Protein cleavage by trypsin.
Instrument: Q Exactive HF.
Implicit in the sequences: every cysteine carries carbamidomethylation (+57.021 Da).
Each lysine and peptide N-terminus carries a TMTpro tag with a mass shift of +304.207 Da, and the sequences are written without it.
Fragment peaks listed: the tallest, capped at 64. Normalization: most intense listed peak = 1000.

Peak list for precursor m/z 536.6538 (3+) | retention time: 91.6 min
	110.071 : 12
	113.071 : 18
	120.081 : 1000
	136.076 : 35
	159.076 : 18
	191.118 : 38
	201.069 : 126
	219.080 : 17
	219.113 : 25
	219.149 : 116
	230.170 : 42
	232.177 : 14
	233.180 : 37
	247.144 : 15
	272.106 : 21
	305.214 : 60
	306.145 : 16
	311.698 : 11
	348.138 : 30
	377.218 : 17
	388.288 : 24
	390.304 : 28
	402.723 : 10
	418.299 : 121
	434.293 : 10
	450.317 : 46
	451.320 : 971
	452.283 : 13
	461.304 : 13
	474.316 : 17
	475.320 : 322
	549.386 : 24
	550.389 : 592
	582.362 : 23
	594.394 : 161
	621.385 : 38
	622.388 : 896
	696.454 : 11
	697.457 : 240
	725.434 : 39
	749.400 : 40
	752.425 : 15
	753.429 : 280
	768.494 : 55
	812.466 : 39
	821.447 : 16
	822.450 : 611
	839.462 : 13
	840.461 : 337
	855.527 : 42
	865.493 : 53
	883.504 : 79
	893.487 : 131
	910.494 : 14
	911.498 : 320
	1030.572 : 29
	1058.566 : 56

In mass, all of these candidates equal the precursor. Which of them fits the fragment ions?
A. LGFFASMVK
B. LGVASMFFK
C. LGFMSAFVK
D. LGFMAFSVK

Candidate C: LGFMSAFVK.

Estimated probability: 99%
Peak assignments:
F immonium 120.081
internal-SA 159.076
internal-AF-CO 191.118
internal-MS-H2O 201.069
internal-MS 219.080
internal-AF 219.113
internal-FV-CO 219.149
internal-FV 247.144
cleaved tag 305.214
internal-SAF 306.145
a(1) 390.304
b(1) 418.299
y(1)-NH3 434.293
y(1) 451.320
b(2) 475.320
y(2) 550.389
a(3) 594.394
b(3) 622.388
y(3) 697.457
a(4) 725.434
b(4) 753.429
y(4) 768.494
a(5) 812.466
b(5)-H2O 822.450
b(5) 840.461
y(5) 855.527
a(6) 883.504
b(6)-H2O 893.487
b(6) 911.498
a(7) 1030.572
b(7) 1058.566